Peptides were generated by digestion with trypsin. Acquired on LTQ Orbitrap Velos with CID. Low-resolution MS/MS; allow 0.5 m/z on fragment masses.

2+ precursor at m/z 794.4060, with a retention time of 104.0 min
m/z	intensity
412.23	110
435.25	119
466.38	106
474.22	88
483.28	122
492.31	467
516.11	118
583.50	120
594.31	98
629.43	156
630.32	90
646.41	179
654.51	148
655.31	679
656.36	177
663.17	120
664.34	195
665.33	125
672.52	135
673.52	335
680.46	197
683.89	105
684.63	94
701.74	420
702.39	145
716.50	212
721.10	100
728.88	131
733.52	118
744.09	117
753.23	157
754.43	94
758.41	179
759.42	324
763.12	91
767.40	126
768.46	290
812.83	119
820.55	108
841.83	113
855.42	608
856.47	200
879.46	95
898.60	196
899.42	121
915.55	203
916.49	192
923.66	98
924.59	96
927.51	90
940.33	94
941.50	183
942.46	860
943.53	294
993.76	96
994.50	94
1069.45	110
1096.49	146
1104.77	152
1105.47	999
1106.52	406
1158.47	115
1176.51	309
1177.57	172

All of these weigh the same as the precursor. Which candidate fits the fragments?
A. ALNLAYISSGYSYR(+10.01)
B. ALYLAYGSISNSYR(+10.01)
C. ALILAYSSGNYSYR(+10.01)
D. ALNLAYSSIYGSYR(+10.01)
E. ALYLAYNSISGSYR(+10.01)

D: ALNLAYSSIYGSYR(+10.01). Matched b and y ions by option: 11 for A, 3 for B, 7 for C, 16 for D and 5 for E.

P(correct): 99%
Peak annotations:
b(4): 412.23
y(3): 435.25
y(4)-H2O: 474.22
b(5): 483.28
y(4): 492.31
b(6)-NH3: 629.43
b(6): 646.41
y(5): 655.31
y(5) iso1: 656.36
y(12) 2+: 702.39
y(6): 768.46
y(7): 855.42
y(7) iso1: 856.47
b(9)-H2O: 915.55
y(8): 942.46
y(8) iso1: 943.53
b(10): 1096.49
y(9): 1105.47
y(9) iso1: 1106.52
y(10): 1176.51
y(10) iso1: 1177.57